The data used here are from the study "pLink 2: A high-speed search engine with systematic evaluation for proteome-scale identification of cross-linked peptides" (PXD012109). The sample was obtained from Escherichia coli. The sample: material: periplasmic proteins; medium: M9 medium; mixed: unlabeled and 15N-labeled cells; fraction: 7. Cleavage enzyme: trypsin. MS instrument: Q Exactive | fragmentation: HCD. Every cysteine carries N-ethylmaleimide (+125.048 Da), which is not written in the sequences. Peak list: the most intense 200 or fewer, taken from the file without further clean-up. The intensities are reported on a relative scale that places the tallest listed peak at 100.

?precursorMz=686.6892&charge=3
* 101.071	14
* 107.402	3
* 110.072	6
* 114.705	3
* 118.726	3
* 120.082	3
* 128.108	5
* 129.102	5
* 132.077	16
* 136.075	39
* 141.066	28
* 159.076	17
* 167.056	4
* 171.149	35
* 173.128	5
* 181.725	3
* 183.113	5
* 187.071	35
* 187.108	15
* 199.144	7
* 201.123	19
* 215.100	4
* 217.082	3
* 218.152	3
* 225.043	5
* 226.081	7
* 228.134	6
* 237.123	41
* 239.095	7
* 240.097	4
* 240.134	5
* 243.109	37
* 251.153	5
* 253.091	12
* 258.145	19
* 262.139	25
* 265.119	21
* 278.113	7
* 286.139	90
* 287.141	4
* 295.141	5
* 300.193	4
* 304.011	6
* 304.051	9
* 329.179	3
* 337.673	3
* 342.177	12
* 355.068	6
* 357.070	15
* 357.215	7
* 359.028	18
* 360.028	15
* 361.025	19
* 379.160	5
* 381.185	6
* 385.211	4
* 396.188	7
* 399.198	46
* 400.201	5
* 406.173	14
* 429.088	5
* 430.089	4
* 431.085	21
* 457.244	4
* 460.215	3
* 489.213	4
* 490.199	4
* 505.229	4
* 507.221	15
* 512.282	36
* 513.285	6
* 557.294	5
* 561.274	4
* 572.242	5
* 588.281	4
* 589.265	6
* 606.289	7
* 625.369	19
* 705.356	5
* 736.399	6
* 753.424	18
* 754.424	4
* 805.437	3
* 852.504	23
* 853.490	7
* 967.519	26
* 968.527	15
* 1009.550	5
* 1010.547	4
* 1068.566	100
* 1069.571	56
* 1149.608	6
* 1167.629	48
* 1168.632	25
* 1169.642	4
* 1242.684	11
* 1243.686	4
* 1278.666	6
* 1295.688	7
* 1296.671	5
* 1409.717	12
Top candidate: ADVVTYNQVTDVQILHDK (confidence 0.99)
Modifications: none; Formula: C90H144N24O31; Calculated mass: 2057.0429 Da; Mass error: +1.4 ppm; Intensity explained: 72%; Bonds covered: 12 of 17; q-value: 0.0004; Protein match: Thiosulfate-binding protein (cysP, P16700); Measured neutral mass: 2057.046 Da
Annotation:
Q immonium 101.071
H immonium 110.072
y1-H2O 129.102
Y immonium 136.075
a2 159.076
int VV-CO 171.149
int VT-CO 173.128
int VT-H2O 183.113
b2 187.071
int DV-CO 187.108
int VV 199.144
int VT 201.123
int DV 215.100
int TD 217.082
int QV 228.134
int TY-CO 237.123
int NQ 243.109
int HD 253.091
a3 258.145
y2 262.139
int TY 265.119
int YN 278.113
b3 286.139
b3 M+1 287.141
int VVT 300.193
int QVT 329.179
int NQV 342.177
a4 357.215
int TYN 379.160
y3-H2O 381.185
b4 385.211
y3 399.198
y3 M+1 400.201
int YNQ 406.173
int TYNQ 507.221
y4 512.282
y4 M+1 513.285
y5 625.369
y6-NH3 736.399
y6 753.424
y6 M+1 754.424
y8 967.519
y8 M+1 968.527
y9 1068.566
y9 M+1 1069.571
y10 1167.629
y10 M+1 1168.632
y10 M+2 1169.642
y11-NH3 1278.666
y11 1295.688